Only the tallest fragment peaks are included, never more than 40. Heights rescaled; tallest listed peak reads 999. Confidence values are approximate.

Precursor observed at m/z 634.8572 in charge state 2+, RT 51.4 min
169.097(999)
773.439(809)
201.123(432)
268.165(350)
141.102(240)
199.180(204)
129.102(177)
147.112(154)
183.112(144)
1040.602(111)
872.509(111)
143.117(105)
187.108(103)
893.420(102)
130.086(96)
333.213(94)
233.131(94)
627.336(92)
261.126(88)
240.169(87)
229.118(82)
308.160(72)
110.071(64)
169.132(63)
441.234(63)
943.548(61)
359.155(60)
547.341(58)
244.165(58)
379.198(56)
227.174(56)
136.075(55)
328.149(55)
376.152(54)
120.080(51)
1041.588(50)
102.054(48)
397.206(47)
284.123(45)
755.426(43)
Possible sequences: {"EVPAVPETLK[+58.0055]K": "75%"}
Ion assignments: 773.439 = y6, 201.123 = a2, 268.165 = int. VPA, 129.102 = y1-H2O, 147.112 = y1, 1040.602 = y9, 872.509 = y7, 130.086 = y1-NH3, 333.213 = y2, 627.336 = int. PETLK[+58.0055], 229.118 = b2, 308.160 = b3-H2O, 441.234 = int. PETL, 943.548 = y8, 547.341 = y4, 379.198 = b4-H2O, 328.149 = int. PET, 102.054 = a1, 397.206 = b4, 755.426 = y6-H2O

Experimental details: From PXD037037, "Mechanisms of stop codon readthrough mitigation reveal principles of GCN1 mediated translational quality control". The study's record names Caenorhabditis elegans and Homo sapiens. Proteins were subjected to digestion with trypsin. The fragmentation method was HCD, and the measurements were made on Q Exactive HF.